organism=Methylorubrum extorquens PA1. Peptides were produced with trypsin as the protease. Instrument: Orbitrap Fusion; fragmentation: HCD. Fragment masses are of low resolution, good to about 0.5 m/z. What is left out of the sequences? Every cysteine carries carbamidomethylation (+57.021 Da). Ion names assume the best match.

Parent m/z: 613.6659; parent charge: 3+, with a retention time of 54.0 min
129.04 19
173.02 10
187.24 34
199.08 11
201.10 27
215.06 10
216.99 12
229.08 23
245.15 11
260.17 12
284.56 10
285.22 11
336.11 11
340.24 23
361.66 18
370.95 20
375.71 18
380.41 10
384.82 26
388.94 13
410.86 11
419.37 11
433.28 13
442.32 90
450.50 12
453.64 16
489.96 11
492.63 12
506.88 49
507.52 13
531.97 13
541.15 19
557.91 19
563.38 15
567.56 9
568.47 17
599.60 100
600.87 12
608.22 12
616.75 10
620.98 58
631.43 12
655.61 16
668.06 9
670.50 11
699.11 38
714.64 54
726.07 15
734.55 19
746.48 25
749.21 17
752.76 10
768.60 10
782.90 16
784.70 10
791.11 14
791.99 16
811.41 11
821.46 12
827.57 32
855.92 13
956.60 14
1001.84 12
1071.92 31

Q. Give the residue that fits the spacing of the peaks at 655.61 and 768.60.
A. The gap comes to 112.99. The residue that fits is leucine or isoleucine (L/I), residue mass 113.08.

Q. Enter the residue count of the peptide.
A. 16 residues in total.

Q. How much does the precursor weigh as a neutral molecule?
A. It is 1837.976 Da, since (m/z − 1.00728) × 3 gives that value.

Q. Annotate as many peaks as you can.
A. 187.24 y3++ +ILK, 599.60 y5 +PE, 714.64 y6 +D, 827.57 y7 +I, 956.60 y8 +E, 1071.92 y9 +D, 568.47 b5, 655.61 b6 +S, 768.60 b7 +L, 442.32 b8++ +D, 506.88 b9++ +E, 563.38 b10++ +I, 620.98 b11++ +D

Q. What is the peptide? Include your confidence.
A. RKGPESLDEIDPEILK [99%]

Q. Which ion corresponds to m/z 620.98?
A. At m/z 620.98: b11++, corresponding to the first 11 residues (RKGPESLDEID), charge 2+.

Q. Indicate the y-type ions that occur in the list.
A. y3, y5, y6, y7, y8 and y9.